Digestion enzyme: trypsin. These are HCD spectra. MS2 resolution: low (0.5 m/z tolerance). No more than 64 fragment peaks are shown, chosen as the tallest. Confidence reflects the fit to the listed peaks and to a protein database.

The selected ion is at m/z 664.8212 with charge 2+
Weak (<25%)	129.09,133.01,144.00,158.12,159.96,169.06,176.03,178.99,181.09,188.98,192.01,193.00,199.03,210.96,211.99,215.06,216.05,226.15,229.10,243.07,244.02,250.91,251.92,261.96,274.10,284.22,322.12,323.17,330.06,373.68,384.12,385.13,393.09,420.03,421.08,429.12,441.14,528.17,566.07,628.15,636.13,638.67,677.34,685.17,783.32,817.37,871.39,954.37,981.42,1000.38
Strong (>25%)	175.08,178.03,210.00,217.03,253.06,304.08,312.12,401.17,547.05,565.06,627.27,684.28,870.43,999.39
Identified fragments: y1+ 175.08, y2+ 304.08, y3+ 401.17, y5+ 627.27, y6+ 684.28, y7+ 783.32, y8+ 870.43, y9+ 999.39, b2+ 217.03, b3+ 330.06, y3-NH3+ 384.12, y9-H2O+ 981.42, b2-H2O+ 199.03, b3-H2O+ 312.12, b4-H2O+ 441.14, b5-H2O+ 528.17, a2+ 188.98, y5+ iso1 628.15, y6+ iso1 685.17, y8+ iso1 871.39, y9+ iso1 1000.38
Possible identities:
  DTLESVGPEPER: confident
PTMs: none
Elemental formula: C55H89N15O23
Intensity explained: 43%
Backbone bonds with an ion: 9 of 11